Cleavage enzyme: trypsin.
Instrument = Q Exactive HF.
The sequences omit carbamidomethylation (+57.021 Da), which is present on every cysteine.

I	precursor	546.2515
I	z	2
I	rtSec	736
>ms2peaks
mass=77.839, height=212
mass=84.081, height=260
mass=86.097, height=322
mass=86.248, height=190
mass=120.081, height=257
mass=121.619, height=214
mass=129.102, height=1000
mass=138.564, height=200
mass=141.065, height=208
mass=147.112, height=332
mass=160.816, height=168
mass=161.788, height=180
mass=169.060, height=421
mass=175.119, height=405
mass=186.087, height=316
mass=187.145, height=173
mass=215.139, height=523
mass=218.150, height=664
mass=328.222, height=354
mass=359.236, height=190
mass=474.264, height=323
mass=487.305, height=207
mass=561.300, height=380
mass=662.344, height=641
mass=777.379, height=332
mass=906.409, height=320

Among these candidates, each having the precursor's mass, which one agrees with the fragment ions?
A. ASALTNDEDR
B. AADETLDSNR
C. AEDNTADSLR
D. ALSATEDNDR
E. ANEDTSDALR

Choice E (ANEDTSDALR).

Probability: 99%
Fragment assignments: {"86.097": "immonium L/I", "169.060": "b2-NH3", "175.119": "y1", "186.087": "b2", "359.236": "y3", "474.264": "y4", "561.300": "y5", "662.344": "y6", "777.379": "y7", "906.409": "y8"}